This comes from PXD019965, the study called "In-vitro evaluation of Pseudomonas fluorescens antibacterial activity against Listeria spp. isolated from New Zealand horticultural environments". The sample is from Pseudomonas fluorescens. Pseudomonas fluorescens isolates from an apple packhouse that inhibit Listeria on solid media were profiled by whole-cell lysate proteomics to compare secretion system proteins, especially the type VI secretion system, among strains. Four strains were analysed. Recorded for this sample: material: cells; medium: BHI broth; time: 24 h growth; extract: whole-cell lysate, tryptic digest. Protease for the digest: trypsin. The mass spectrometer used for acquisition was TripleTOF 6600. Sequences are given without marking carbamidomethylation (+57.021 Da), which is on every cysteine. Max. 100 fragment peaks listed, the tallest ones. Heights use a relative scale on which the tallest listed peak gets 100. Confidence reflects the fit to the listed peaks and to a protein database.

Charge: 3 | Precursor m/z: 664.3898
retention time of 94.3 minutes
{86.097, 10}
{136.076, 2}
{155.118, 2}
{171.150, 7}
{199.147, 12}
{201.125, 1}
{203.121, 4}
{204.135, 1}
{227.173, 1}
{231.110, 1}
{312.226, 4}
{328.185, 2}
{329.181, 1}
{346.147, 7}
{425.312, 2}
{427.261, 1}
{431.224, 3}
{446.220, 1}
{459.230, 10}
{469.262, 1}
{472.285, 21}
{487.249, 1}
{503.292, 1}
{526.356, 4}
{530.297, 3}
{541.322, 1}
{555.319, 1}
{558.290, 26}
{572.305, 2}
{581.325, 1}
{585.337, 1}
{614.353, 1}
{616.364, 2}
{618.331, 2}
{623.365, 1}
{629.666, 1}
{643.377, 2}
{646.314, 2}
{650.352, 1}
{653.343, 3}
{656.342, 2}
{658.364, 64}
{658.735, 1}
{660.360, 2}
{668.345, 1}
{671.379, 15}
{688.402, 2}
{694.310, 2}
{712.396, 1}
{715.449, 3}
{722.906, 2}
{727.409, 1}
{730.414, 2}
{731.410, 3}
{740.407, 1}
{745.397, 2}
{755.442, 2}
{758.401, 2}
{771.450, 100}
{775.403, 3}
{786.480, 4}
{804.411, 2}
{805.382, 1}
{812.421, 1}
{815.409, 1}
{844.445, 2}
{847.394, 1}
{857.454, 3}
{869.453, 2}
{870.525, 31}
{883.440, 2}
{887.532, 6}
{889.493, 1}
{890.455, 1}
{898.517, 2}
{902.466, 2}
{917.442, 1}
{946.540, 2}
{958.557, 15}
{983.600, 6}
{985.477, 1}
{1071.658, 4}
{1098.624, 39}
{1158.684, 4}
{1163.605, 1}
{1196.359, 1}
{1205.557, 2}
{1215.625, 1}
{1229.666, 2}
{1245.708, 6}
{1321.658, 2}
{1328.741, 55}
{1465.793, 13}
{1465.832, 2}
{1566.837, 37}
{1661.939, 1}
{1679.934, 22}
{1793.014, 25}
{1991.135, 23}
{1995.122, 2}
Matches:
* VVILTGYSSIATAVEAIKR, probability 0.99
Mods: none; Matched intensity: 27%; Bond coverage: 12 of 18; Residues whose order the peaks leave open: G6-Y7, V14-R19
Peak annotations:
- 715.449: y(6)
- 786.480: y(7)
- 887.532: y(8)
- 958.557: y(9)
- 1071.658: y(10)
- 1158.684: y(11)
- 1245.708: y(12)
- 623.365: y(12)(2+)
- 1465.793: y(14)
- 1566.837: y(15)
- 1679.934: y(16)
- 1793.014: y(17)
- 946.540: y(18)(2+)
- 199.147: b(2)
- 312.226: b(3)
- 425.312: b(4)
- 526.356: b(5)
- 614.353: y(12)-H2O(2+)
- 775.403: y(15)-NH3(2+)
- 1661.939: y(16)-H2O
- 171.150: a(2)
- 86.097: immonium L/I
- 136.076: immonium Y
Looks chimeric with: VMDLVIWPTVR, charge 2, m/z 664.87; its peaks: b(4) 459.230, y(4) 472.285, y(5) 658.364, b(6) 671.379, y(6) 771.450, b(7) 857.454, y(8) 983.600, y(9) 1098.624, y(10) 1229.666